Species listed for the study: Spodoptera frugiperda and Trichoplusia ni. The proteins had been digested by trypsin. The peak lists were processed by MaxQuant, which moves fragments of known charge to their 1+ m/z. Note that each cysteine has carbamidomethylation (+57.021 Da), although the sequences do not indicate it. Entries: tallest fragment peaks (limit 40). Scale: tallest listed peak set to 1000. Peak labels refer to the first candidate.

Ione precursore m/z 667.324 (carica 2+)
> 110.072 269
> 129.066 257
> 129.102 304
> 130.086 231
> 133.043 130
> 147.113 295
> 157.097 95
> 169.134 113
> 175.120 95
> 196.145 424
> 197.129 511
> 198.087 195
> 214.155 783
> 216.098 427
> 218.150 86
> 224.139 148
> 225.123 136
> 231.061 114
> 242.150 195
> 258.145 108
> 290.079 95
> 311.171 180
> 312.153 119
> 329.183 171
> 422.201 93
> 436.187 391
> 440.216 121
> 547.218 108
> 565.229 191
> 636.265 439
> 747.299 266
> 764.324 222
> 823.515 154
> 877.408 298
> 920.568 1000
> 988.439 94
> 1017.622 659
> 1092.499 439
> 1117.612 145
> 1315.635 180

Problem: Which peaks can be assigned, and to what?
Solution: 147.113 is y1, 436.187 is y3, 565.229 is y4, 636.265 is y5, 764.324 is y6, 877.408 is y7, 1092.499 is y9, 242.150 is b2, 329.183 is b3, 129.102 is y1-H2O, 130.086 is y1-NH3, 258.145 is y2-H2O, 547.218 is y4-H2O, 747.299 is y6-NH3, 988.439 is y8-NH3, 224.139 is b2-H2O, 225.123 is b2-NH3, 311.171 is b3-H2O, 312.153 is b3-NH3, 440.216 is b4-NH3, 214.155 is a2, 198.087 is internal-SQ-H2O, 216.098 is internal-SQ, 290.079 is internal-EC, 133.043 is C(cam) immonium

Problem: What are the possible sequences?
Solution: QISQLQAECEK (confident)

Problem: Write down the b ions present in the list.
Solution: b2 and b3.

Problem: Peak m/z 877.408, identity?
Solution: It is y7 at m/z 877.408: the last 7 residues (LQAECEK), charge 1+.